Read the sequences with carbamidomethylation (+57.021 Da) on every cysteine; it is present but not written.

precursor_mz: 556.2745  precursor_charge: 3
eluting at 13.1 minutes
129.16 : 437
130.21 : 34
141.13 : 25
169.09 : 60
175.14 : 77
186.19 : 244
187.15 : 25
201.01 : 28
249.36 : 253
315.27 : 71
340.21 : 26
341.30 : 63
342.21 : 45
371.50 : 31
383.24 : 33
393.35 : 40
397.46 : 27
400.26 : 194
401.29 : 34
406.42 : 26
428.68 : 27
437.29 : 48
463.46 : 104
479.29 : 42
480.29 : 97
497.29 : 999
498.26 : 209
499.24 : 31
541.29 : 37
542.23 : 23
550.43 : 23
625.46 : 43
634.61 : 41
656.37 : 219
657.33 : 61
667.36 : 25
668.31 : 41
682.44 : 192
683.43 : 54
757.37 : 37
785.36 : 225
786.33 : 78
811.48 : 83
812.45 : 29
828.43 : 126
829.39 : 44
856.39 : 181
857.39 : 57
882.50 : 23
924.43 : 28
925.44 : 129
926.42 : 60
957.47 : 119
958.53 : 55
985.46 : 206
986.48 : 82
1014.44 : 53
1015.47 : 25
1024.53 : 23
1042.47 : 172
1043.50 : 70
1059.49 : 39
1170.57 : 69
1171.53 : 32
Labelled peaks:
y1 +R: 175.14
y3 +PQ: 400.26
y4 +P: 497.29
y4++: 249.36
y6 +GK: 682.44
y7 +E: 811.48
y7++: 406.42
y8 +A: 882.50
b3 +GTR: 315.27
b5 +PE: 541.29
b6 +D: 656.37
b7 +E: 785.36
b7++: 393.35
b8 +A: 856.39
b8++: 428.68
b9 +E: 985.46
b10 +G: 1042.47
b11 +K: 1170.57
y3-NH3: 383.24
y4-H2O: 479.29
y4-NH3: 480.29
b2-H2O: 141.13
a8: 828.43
a9: 957.47
y3 iso1: 401.29
y4 iso1: 498.26
b6 iso1: 657.33
y6 iso1: 683.43
b7 iso1: 786.33
y7 iso1: 812.45
b8 iso1: 857.39
b9 iso1: 986.48
b10 iso1: 1043.50
b11 iso1: 1171.53
Match: GTRPEDEAEGKPPQR (firm, 99%)
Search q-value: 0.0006; Source protein: Sodium- and chloride-dependent taurine transporter (SLC6A6, P31641); Position in protein: 27-41; Neutral mass: 1665.802 Da; Stretches of unproven order: G1-R3, P4-E5, P13-Q14

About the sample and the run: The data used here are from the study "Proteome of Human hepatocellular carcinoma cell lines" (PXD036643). Organism of origin: Homo sapiens. Recorded for this sample: run type: fraction series; strain: HCCLM3; material: cultured cells; health: hepatocellular carcinoma; medium: DMEM with 10% fetal bovine serum; extract: whole-cell lysate tryptic peptides, high-pH reversed-phase fractionated; fraction: 1. Proteolysis: trypsin. Note that the data were acquired on Q Exactive HF with HCD fragmentation. MS2 resolution: low (0.5 m/z tolerance).